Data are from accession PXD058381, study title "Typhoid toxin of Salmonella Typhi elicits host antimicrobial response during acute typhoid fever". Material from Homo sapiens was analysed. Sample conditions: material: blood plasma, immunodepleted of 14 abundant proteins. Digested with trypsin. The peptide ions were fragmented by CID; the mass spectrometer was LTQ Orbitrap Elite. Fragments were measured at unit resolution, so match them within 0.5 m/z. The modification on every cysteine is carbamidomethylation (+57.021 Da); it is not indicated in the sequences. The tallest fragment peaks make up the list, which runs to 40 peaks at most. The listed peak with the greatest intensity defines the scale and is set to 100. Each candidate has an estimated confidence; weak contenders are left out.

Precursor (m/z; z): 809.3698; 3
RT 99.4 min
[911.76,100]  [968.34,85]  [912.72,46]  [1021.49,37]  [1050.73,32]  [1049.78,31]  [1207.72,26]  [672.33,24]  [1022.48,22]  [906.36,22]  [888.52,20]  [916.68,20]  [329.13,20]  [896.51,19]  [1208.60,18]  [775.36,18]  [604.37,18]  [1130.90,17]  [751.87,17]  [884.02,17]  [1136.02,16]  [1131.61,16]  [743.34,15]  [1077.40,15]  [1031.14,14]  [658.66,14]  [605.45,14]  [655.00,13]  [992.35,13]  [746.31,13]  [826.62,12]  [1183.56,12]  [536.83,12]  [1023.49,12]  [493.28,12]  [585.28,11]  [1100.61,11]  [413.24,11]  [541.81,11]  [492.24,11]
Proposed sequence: [Formyl]-HYYIGIIETTWDYASDHGEK - 0.85; another sequence or form - 0.15
Modified residues: formylation on the N-terminus; Precursor mass error: +0.5 ppm; Explained intensity: 58%; Backbone bonds with an ion: 13 of 19; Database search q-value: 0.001; Taxon: Homo sapiens; Neutral mass: 2425.088 Da; Stretches of unproven order: G5-I6, E8-T9, D16-K20
Ion assignments:
585.28,y5
672.33,y6 +S
743.34,y7 +A
906.36,y8 +Y
1021.49,y9 +D
604.37,y10^2 +W
655.00,y11^2 +T
826.62,y14^2 +IET
911.76,y16^2 +GI
968.34,y17^2 +I
1049.78,y18^2 +Y
1130.90,y19^2 +Y
329.13,b2 +[Formyl]-HY
492.24,b3 +Y
775.36,b6 +IGI
888.52,b7 +I
1100.61,b9-H2O
751.87,b12-H2O^2
1022.48,y9+i